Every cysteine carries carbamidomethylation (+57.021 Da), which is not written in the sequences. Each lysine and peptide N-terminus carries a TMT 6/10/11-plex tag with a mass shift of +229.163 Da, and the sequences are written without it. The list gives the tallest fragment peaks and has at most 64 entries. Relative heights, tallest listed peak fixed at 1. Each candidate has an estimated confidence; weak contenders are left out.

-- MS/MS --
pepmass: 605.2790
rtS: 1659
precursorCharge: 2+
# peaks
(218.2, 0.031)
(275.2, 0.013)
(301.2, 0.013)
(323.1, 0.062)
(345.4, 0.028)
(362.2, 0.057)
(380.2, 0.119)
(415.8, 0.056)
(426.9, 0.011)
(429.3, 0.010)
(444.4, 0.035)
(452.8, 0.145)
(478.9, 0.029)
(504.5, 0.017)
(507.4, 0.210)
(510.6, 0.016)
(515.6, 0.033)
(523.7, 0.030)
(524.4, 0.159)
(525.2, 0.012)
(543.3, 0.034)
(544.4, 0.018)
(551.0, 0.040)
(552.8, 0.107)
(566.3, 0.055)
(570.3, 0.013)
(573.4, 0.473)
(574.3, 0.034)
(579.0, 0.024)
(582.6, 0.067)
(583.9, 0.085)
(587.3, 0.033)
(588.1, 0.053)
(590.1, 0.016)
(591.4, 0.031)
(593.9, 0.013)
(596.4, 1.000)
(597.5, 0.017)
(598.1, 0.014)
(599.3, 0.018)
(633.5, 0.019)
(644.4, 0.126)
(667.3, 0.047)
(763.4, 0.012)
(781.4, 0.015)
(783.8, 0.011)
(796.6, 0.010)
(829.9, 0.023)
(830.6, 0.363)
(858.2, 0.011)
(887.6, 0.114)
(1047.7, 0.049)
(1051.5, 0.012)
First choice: AQNTWGCGS (almost certain, 99%)
Precursor error: -1.0 ppm; Share of listed intensity explained: 51%; Measured neutral mass: 1208.543 Da; Specificity: one end was not made by the enzyme
Fragment ions: y3 at 323.1 | y4 at 380.2 | y5 at 566.3 | y6 at 667.3 | b3 at 543.3 | b4 at 644.4 | b5 at 830.6 | b6 at 887.6 | b7 at 1047.7 | y4-H2O at 362.2 | a3 at 515.6 | prec-H2O++ at 596.4

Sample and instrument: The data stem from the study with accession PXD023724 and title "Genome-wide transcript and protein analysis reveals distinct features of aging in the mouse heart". Source organism: Mus musculus. Experimental condition: strain: Diversity Outbred; material: heart; mixed in run: 10 mice of ages 6, 12 and 18 months, both sexes. enzyme=trypsin. Peptides were fragmented with CID and the spectra were recorded on Orbitrap Fusion. Fragments were measured at unit resolution, so match them within 0.5 m/z.